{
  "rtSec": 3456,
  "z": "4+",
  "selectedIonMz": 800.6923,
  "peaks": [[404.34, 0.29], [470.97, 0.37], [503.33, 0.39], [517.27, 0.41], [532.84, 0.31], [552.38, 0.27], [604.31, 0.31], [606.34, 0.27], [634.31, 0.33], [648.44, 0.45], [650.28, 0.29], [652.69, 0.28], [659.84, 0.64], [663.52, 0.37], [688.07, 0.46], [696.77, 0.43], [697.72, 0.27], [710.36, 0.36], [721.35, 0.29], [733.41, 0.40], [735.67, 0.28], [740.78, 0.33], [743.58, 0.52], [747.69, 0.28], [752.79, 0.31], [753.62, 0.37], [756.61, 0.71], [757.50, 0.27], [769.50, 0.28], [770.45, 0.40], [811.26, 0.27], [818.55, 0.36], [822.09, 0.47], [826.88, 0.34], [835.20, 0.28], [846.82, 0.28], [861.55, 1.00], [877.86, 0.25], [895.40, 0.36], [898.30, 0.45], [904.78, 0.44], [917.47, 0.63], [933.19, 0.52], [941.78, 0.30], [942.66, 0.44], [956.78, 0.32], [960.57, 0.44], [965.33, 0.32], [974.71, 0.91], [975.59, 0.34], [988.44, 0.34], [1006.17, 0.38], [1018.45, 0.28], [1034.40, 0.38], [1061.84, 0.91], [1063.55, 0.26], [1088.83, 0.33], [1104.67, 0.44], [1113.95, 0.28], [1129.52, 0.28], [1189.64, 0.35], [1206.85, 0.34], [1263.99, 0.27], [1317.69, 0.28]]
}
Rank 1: (itraq8)-VLSEQLSQQTELFAEIERNQTK(itraq8)
How sure: firm
Chemical formula: C125[13C]14H231N37[15N]2O46
Monoisotopic mass: 3198.7346 Da
Share of listed intensity explained: 28%
Bonds covered: 11 of 21
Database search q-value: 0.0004
Annotated peaks:
- y_2, 552.38
- y_11 2+, 826.88
- y_14 2+, 1006.17
- y_16 2+, 1113.95
- b_1, 404.34
- b_2, 517.27
- b_3, 604.31
- b_4, 733.41
- b_5, 861.55
- b_6, 974.71
- b_8, 1189.64
- b_9, 1317.69
- b_13 2+, 904.78
- y_20 3+ or b_13-H2O 2+, 895.40
- y_21 3+ or y_13-H2O 2+, 933.19
- b_6 M+1, 975.59

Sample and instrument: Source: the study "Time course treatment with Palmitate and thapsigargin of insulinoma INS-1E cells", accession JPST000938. The sample under study is from Rattus rattus. Proteins were cut into peptides with trypsin. For these measurements the instrument was LTQ Orbitrap Velos and fragmentation was done by CID. The fragment scans are low resolution (about ±0.5 m/z).